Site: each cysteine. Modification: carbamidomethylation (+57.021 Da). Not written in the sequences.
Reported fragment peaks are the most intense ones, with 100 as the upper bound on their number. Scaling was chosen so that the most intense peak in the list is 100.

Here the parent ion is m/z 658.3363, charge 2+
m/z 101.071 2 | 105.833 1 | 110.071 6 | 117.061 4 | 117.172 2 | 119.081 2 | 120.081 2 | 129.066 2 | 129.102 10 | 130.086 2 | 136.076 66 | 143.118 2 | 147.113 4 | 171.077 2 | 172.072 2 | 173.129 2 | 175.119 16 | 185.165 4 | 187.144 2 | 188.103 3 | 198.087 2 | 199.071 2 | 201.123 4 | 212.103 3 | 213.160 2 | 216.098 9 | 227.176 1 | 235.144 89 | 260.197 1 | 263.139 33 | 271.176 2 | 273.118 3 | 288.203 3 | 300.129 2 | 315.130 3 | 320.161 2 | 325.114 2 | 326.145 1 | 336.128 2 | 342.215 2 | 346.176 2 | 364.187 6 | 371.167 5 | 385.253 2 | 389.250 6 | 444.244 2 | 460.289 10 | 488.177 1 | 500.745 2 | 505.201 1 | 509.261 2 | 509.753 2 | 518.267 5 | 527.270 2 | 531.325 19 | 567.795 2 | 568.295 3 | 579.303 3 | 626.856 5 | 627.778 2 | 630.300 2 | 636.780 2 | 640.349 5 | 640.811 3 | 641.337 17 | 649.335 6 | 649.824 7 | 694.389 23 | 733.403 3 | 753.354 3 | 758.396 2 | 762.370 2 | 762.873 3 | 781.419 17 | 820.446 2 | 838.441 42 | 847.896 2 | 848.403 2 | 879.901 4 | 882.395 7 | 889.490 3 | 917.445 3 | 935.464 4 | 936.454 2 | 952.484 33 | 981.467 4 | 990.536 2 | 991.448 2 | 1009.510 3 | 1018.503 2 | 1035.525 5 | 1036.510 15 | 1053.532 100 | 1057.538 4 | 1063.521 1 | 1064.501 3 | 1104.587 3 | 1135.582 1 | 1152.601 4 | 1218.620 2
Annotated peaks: 175.119 = y(1) +R; 288.203 = y(2) +L; 389.250 = y(3) +T; 460.289 = y(4) +A; 531.325 = y(5) +A; 694.389 = y(6) +Y; 781.419 = y(7) +S; 838.441 = y(8) +G; 952.484 = y(9) +N; 1053.532 = y(10) +T; 527.270 = y(10)^2+; 1152.601 = y(11) +V; 263.139 = b(2) +YV; 364.187 = b(3) +T; 271.176 = y(2)-17; 935.464 = y(9)-17; 1035.525 = y(10)-18; 1036.510 = y(10)-17; 518.267 = y(10)-18^2+; 1135.582 = y(11)-17; 567.795 = y(11)-18^2+; 568.295 = y(11)-17^2+; 346.176 = b(3)-18; 235.144 = a(2); 649.335 = precursor-18^2+; 649.824 = precursor-17^2+; 172.072 = int(NG); 173.129 = int(VT-28); 188.103 = int(TN-28); 198.087 = int(TN-18); 201.123 = int(VT); 216.098 = int(TN); 273.118 = int(TNG); 136.076 = immonium Y
Assignment: YVTNGSYAATLR
Match probability: 0.99
Formula: C58H90N16O19
Monoisotopic mass: 1314.6568 Da
Precursor mass error: +0.9 ppm
Bonds covered: 11 of 11
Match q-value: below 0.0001
Measured neutral mass: 1314.658 Da
Residues the ladder does not order: none

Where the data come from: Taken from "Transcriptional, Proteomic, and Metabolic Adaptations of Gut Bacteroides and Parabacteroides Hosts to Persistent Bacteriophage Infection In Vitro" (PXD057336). The digestion used trypsin. Precursors were fragmented using HCD; instrument: Orbitrap Exploris 480.